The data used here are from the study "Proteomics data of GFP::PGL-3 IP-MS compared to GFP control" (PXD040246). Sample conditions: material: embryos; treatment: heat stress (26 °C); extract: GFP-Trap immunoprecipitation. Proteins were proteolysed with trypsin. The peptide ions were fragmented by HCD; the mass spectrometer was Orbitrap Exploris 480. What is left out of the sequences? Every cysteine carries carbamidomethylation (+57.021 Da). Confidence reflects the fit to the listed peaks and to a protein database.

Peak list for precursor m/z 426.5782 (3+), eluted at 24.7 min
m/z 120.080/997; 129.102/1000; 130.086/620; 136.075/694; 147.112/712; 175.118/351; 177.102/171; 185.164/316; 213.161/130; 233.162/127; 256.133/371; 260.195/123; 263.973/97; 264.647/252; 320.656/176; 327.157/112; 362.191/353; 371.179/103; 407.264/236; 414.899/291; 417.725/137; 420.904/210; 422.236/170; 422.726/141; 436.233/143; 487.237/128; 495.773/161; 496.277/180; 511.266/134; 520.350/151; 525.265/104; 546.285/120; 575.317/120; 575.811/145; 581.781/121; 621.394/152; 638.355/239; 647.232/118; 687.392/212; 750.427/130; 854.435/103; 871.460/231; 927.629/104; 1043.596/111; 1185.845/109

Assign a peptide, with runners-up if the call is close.
KRQDETLFLK
Chance of being right: 99%

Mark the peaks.
147.112 [y1], 260.195 [y2], 407.264 [y3], 520.350 [y4], 621.394 [y5], 575.317 [y9++], 264.647 [b4++], 871.460 [b7], 436.233 [b7++], 129.102 [y1-H2O], 130.086 [y1-NH3], 511.266 [b4-NH3], 256.133 [b4-NH3++], 320.656 [b5-NH3++], 371.179 [b6-NH3++], 854.435 [b7-NH3], 420.904 [prec-NH3+++], 120.080 [immonium F]

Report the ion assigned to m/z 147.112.
The ion observed at m/z 147.112 is y1. It represents the last residue (K), charge 1+.

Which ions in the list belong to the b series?
b4 and b7.

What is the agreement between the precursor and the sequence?
m/z (calc) = 426.5786; error = -0.9 ppm.

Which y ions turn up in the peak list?
y1, y2, y3, y4, y5 and y9.